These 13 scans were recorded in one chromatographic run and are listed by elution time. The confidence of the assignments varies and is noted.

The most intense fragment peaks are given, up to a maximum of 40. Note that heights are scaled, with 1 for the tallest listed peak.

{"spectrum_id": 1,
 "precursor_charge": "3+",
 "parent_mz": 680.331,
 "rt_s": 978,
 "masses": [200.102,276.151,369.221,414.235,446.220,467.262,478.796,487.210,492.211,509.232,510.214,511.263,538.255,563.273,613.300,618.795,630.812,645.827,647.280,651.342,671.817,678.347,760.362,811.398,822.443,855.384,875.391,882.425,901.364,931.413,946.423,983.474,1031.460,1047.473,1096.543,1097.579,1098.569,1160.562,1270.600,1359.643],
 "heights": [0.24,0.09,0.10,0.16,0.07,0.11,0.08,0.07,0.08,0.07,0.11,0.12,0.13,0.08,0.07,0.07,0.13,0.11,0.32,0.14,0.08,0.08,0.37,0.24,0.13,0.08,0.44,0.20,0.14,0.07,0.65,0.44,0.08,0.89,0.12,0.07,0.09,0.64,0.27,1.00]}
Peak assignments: -
Ranking: not identified
Some peaks fit a peptide that may have been co-isolated: AQLTADLHSM[+15.9949]EK (2+), giving 200.102 is b2, 414.235 is b4, 647.280 is y5, 760.362 is y6, 875.391 is y7, 946.423 is y8, 1047.473 is y9, 1160.562 is y10

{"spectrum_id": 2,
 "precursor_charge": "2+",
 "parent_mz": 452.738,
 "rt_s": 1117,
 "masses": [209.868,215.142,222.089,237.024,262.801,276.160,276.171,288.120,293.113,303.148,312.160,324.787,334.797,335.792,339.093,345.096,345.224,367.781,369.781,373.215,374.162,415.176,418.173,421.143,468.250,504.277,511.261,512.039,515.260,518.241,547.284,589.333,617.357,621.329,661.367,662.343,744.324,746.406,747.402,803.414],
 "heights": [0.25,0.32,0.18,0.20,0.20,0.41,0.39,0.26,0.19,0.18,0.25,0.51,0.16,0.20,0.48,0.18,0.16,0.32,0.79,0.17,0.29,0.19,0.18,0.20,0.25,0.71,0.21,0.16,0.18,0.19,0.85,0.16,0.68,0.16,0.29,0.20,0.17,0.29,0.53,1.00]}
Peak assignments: 276.171 is y2, 288.120 is b3, 374.162 is y3-17, 504.277 is y4, 617.357 is y5, 746.406 is y6, 803.414 is y7
Ranking: {"TGELIDTR": "very likely"}
Matched intensity: 28%
Taxon: Bos taurus

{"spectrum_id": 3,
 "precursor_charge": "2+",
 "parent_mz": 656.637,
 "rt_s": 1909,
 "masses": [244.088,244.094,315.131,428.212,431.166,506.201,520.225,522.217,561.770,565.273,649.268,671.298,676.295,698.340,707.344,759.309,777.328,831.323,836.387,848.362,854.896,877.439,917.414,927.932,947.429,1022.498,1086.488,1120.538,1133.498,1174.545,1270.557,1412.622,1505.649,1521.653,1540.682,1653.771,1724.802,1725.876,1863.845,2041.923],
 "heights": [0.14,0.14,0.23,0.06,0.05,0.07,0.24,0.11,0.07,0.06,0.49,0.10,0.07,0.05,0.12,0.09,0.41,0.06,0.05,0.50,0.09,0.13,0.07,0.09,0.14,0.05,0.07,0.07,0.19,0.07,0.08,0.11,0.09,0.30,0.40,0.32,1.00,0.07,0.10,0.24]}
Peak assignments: -
Ranking: unidentified

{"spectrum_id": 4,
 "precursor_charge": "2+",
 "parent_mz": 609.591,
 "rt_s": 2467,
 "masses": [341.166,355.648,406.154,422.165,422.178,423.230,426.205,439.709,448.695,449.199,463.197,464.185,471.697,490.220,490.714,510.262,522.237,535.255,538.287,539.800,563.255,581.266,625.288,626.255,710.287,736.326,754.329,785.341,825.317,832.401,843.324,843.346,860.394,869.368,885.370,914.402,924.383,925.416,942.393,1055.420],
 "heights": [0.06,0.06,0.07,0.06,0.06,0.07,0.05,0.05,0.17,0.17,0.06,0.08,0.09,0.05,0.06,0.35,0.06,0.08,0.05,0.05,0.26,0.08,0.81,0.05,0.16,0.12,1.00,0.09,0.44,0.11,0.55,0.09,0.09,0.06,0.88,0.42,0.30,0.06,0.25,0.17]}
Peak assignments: -
Ranking: no reliable match

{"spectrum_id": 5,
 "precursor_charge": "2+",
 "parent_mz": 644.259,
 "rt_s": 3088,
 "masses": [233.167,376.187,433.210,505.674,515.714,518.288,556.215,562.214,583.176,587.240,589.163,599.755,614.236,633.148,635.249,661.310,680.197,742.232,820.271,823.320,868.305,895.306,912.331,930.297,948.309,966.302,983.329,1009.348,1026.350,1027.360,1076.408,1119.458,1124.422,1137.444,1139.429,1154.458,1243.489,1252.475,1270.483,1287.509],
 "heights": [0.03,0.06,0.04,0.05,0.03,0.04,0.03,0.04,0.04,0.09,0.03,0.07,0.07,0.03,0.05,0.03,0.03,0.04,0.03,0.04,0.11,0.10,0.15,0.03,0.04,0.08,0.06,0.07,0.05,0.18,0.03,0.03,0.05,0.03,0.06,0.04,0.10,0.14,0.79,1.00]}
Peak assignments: -
Ranking: no peptide assigned

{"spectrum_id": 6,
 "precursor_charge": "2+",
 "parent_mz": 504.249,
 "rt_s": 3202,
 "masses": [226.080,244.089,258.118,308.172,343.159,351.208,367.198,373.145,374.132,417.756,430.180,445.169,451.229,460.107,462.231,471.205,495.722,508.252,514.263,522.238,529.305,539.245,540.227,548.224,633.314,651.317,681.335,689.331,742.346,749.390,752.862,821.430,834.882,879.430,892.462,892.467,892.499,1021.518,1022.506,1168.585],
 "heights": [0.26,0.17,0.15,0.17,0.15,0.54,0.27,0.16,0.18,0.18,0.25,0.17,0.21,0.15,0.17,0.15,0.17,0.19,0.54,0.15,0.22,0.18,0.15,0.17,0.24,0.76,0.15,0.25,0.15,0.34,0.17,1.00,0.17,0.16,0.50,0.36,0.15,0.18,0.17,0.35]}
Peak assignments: -
Ranking: no peptide assigned

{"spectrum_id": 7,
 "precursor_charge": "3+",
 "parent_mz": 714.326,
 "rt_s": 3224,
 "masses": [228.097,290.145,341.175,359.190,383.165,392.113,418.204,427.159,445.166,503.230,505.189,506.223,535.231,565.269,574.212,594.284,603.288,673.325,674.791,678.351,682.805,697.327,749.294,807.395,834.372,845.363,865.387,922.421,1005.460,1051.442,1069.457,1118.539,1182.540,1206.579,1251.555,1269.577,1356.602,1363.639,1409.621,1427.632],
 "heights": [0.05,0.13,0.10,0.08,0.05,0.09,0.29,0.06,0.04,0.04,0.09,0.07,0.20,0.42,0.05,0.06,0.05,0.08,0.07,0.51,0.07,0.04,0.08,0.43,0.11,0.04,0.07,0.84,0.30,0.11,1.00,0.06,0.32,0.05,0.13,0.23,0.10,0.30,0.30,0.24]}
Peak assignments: 503.230 is y9-64^2+, 535.231 is y9^2+, 1005.460 is y17-18^2+, 1051.442 is y9-18, 1069.457 is y9, 1118.539 is y10-64, 1182.540 is y10, 1251.555 is y11-18, 1269.577 is y11
Ranking: {"ITIHEYDSITDSSRNDM[+15.9949]K": "toss-up"}
Another precursor seems to contribute: ASSIM[+15.9949]DELFQDR (2+), giving 290.145 is y2, 359.190 is b4, 418.204 is y3, 565.269 is y4, 807.395 is y6, 922.421 is y7, 1356.602 is y11

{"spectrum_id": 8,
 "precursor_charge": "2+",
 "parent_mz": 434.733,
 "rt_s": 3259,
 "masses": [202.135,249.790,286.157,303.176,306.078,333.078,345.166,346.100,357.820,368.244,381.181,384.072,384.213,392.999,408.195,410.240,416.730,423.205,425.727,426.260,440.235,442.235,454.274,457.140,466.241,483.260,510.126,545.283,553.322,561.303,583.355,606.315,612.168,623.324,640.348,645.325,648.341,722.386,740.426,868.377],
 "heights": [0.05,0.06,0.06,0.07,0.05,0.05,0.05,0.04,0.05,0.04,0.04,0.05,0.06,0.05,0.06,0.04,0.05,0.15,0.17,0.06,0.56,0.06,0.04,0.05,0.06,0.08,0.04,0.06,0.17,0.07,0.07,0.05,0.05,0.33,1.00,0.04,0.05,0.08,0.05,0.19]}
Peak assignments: -
Ranking: unknown

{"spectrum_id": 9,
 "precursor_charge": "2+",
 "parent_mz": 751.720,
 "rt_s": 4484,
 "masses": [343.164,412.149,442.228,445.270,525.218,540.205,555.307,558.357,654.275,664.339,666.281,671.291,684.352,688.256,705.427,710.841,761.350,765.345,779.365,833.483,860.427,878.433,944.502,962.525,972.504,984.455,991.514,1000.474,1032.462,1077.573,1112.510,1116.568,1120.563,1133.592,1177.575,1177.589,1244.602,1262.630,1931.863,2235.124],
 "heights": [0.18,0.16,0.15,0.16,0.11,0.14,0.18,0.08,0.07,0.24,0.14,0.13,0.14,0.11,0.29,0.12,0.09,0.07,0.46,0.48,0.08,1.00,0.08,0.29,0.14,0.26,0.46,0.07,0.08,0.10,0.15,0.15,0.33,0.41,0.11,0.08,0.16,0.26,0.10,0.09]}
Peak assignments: -
Ranking: no reliable match

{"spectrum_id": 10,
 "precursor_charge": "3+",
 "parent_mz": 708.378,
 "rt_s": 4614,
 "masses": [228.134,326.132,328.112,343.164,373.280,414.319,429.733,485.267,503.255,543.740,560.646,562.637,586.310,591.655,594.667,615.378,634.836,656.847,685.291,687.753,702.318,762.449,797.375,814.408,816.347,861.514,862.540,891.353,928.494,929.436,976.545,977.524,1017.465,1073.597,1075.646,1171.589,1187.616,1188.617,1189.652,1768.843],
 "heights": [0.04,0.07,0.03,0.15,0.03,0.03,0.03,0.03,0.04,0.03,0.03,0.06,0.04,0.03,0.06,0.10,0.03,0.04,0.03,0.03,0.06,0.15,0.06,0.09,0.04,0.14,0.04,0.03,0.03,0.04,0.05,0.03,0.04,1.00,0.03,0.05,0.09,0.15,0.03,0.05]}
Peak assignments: -
Ranking: no confident match

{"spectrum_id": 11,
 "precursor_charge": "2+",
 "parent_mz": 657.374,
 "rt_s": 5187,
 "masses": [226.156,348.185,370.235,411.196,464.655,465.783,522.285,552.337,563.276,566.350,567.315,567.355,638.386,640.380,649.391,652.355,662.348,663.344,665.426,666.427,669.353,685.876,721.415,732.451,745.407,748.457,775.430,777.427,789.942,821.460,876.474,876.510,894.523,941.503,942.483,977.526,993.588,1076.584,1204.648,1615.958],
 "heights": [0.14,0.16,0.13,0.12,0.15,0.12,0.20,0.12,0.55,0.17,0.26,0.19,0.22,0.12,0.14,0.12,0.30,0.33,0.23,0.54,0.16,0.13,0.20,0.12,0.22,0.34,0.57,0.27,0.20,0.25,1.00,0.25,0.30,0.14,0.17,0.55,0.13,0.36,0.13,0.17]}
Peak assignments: -
Ranking: unknown

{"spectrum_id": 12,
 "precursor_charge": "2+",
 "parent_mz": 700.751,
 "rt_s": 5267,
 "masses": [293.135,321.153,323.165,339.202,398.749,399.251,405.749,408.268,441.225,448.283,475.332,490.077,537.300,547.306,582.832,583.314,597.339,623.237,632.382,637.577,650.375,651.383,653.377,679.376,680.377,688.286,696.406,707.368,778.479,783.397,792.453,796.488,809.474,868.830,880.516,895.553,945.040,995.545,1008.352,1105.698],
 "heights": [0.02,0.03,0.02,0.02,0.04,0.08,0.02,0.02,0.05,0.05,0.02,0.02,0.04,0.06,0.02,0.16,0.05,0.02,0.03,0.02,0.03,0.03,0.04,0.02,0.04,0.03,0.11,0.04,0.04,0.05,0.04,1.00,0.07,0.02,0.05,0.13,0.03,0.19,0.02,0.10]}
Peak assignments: -
Ranking: unknown

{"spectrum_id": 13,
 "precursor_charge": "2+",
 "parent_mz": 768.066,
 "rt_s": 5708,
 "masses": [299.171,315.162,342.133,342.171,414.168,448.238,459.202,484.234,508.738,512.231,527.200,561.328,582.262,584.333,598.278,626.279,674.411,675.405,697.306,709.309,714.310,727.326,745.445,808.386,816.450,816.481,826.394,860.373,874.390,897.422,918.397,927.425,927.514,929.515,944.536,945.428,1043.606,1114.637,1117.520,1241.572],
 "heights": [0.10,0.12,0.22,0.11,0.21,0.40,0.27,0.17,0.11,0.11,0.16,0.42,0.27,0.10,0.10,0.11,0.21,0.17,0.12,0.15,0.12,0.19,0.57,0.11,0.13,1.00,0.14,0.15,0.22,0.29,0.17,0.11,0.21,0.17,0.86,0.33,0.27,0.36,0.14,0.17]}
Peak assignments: -
Ranking: unassigned

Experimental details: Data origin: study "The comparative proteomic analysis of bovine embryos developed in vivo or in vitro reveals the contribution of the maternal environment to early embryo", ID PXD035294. The origin of the sample is Bos taurus. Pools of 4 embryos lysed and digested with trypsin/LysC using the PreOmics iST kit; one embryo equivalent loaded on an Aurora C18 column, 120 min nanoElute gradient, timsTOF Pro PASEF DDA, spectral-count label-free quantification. The sample: material: pool of 4 embryos; time: 4-6 cell stage. The digest was prepared with trypsin. Mass spectrometer used: timsTOF.